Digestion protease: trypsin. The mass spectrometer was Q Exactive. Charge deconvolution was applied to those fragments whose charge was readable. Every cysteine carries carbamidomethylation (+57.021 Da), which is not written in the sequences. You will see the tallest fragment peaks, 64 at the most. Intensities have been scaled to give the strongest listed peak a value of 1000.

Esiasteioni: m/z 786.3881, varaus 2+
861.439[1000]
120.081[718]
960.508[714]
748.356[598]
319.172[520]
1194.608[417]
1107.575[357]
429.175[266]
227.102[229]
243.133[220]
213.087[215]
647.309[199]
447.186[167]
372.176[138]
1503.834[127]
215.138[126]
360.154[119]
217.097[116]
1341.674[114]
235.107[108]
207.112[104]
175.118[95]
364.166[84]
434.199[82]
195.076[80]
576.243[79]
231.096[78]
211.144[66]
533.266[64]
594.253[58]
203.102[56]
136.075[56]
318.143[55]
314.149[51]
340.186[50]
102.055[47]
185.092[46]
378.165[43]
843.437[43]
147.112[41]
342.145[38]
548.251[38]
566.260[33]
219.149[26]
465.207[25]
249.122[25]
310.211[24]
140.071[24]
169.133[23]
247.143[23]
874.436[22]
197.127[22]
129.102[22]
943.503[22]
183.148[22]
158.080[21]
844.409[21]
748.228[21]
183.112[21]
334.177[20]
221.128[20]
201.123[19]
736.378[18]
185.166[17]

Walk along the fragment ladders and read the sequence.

With a charge of 2+, the precursor at m/z 786.3881 amounts to 1570.762 Da as a neutral molecule.

Here is the y series, read from the C-terminus and starting from water plus a proton (19.018):
y1 175.118: +156.100 = R
y3 319.172: +144.054 = possibly G + S
y4 434.199: +115.027 = D
y5 533.266: +99.067 = V
y6 647.309: +114.043 = N
y7 748.356: +101.047 = T
y8 861.439: +113.083 = L/I
y9 960.508: +99.069 = V
y10 1107.575: +147.067 = F
y11 1194.608: +87.033 = S
y12 1341.674: +147.066 = F
Last y ion to whole peptide (MH+): 230.09 = possibly E + T, or M + V

b series, N-terminal residue first, counted from a proton (1.007):
b2 231.096: +230.089 = possibly E + T
b3 378.165: +147.069 = F

So far the sequence reads <230.089>FSFVLTNVD<144.054>R, with masses in place of the unread parts. L stands for leucine or isoleucine, which have the same mass.

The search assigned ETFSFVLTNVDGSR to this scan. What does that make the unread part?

- ET: calculated 230.090, observed 230.089
- GS: calculated 144.053, observed 144.054
Calculated mass 1570.763 Da; observed 1570.762 Da.

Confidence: 0.99
Explained peaks:
a1: 102.055
imm(F): 120.081
y1: 175.118
internal LT-H2O: 197.127
a2: 203.102
internal FS-CO: 207.112
b2-H2O: 213.087
internal LT: 215.138
internal FS-H2O: 217.097
internal FV-CO: 219.149
internal TF-CO: 221.128
b2: 231.096
internal FS: 235.107
internal FV: 247.143
internal TF: 249.122
y3: 319.172
internal SFV: 334.177
b3-H2O: 360.154
b3: 378.165
y4: 434.199
b4-H2O: 447.186
y5: 533.266
b5-H2O: 594.253
y6: 647.309
y7: 748.356
y8-H2O: 843.437
y8-NH3: 844.409
y8: 861.439
y9: 960.508
y10: 1107.575
y11: 1194.608
y12: 1341.674